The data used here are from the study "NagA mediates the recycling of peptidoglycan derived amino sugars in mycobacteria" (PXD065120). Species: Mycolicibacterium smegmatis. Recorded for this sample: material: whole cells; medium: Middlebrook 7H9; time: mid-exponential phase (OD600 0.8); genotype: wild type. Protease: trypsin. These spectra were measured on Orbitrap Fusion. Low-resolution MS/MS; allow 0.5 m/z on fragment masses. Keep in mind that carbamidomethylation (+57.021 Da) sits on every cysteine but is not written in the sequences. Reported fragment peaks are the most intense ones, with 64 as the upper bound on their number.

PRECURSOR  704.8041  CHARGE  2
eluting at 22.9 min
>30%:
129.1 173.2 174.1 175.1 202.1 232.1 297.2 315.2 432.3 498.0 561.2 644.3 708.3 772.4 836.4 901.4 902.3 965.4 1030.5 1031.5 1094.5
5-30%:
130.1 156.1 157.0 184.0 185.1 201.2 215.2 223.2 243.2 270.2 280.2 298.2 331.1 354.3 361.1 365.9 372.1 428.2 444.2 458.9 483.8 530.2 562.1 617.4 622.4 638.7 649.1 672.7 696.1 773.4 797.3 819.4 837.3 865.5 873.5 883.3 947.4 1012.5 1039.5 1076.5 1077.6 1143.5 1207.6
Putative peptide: NSLEEQM[+15.9949]EAEGR
Match confidence: very strong
Monoisotopic mass: 1407.5936 Da; Mass error: +0.0 ppm; Cleavages seen: 9 of 11; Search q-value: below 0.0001; Protein match: Enoyl-CoA hydratase/isomerase (MSMEG_4299, A0R088); Residues: 223-234; Species: Mycolicibacterium smegmatis; Observed mass: 1407.594 Da; Residues the ladder does not order: N1-S2, G11-R12
What each peak is: a2 = 174.1, b2-H2O = 184.0, b2-NH3 = 185.1, b2 = 202.1, y2-NH3 = 215.2, y2 = 232.1, b3-H2O = 297.2, b3 = 315.2, y3 = 361.1, y4 = 432.3, b4 = 444.2, y5 = 561.2, y5+i = 562.1, y6 = 708.3, y7 = 836.4, y7+i = 837.3, y8-H2O = 947.4, y8 = 965.4, b9-H2O = 1030.5, b9-H2O+i = 1031.5, y9-H2O = 1076.5, y9-H2O+i = 1077.6, y9 = 1094.5, y10 = 1207.6